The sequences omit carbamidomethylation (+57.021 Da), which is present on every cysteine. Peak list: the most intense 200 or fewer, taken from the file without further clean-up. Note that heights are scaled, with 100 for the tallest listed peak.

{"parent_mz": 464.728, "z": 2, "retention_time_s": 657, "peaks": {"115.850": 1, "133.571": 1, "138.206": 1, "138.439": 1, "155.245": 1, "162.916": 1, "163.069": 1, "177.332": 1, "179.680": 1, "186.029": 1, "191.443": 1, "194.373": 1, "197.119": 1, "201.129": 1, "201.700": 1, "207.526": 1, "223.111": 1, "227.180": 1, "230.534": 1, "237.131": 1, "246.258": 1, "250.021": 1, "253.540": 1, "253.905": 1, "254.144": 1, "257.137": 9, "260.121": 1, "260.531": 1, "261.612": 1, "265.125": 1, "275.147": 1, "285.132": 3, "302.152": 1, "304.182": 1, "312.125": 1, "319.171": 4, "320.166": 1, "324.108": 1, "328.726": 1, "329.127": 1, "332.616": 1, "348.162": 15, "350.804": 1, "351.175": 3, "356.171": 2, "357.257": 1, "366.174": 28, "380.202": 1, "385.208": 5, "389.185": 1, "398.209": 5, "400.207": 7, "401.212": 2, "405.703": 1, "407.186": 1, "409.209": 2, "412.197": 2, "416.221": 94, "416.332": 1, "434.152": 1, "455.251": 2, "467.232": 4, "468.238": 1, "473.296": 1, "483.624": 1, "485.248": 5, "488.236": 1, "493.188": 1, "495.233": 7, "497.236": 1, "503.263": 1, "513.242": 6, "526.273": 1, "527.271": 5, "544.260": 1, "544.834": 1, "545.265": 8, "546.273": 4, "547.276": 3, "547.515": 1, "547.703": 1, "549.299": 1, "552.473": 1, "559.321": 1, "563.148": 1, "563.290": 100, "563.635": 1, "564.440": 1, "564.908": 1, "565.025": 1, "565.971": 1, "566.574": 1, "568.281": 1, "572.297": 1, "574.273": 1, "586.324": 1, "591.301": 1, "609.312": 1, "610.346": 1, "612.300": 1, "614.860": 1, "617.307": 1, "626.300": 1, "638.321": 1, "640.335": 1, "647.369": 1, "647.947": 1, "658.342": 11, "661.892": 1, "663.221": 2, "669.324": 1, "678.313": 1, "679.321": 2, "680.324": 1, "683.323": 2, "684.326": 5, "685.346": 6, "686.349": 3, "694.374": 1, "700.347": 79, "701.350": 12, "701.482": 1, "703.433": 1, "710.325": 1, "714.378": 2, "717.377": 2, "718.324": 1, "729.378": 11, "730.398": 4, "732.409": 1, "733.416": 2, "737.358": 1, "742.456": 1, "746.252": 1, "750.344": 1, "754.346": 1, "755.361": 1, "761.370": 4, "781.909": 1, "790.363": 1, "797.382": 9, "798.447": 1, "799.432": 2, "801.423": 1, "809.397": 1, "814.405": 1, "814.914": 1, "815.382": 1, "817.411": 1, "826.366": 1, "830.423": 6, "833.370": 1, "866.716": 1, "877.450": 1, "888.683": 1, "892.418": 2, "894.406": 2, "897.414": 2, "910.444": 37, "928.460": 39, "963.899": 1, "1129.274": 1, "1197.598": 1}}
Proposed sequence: EVHFPSGR (99%)
Modifications: none
Chemical formula: C41H61N13O12
Theoretical neutral mass: 927.4563 Da
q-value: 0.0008
Source protein: Uncharacterized protein (PDIGIT_LOCUS12783, A0A9W4XT26)
Taxon: Periconia digitata
Observed mass: 927.441 Da
Stretches of unproven order: S6-G7
Labelled peaks: y3 at 319.17; y4 at 416.22; y5 at 563.29; y6 at 700.35; y7^2+ at 400.21; b3 at 366.17; b4 at 513.24; b7 at 754.35; y4-H2O at 398.21; y6-NH3 at 683.32; b3-H2O at 348.16; b4-H2O at 495.23; b6-H2O at 679.32; a4 at 485.25; p at 928.46; int. VH at 237.13; int. HF-CO at 257.14; int. HF at 285.13; b6-H2O iso1 at 680.32; y6 iso1 at 701.35

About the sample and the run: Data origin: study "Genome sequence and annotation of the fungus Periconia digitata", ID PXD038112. Biological source: Periconia digitata. Conditions of this sample: strain: Y3 (CNCM I-4278); material: mycelium. The enzyme used for digestion was trypsin. The instrument was timsTOF Pro.